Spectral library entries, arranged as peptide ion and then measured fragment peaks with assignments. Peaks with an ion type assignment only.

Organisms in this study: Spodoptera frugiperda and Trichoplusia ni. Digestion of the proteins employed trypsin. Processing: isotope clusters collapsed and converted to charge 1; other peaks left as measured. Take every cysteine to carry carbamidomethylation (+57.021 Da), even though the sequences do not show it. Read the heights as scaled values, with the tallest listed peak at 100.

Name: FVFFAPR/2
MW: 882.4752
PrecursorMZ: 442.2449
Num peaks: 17
112.0871 1 imm(R-NH3)
120.0810 100 imm(F)
158.0925 3 y1-NH3
175.1190 9 y1
219.1491 58 a2
247.1441 12 b2
255.1452 21 y2-NH3
267.1488 7 int. FF-CO
272.1714 7 y2
295.1446 4 int. FF
326.1819 5 y3-NH3
343.2086 14 y3
366.1814 1 int. FFA
490.2772 23 y4
620.3172 1 y5-NH3
637.3452 73 y5
736.4129 6 y6
Confidence: 99%

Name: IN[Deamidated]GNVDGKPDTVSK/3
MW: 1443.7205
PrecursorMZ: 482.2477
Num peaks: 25
129.1024 100 y1-H2O
130.0864 23 y1-NH3
147.1128 28 y1
201.1234 15 a2
216.1341 15 y2-H2O
229.1181 10 b2
234.1448 53 y2
287.0986 64 int. N[Deamidated]GN
296.1235 12 int. PDT-H2O
314.1340 22 int. PDT
333.2149 8 y3
386.1666 13 int. N[Deamidated]GNV
413.2034 12 int. PDTV
434.2613 22 y4
549.2878 6 y5
606.3009 12 b12++
614.2780 5 b6
628.3287 14 y6-H2O
646.3405 97 y6
831.4570 24 y8
928.4674 9 y9-H2O
946.4839 45 y9
1045.5544 13 y10
1216.6121 9 y12
1331.6368 6 y13
Confidence: 98%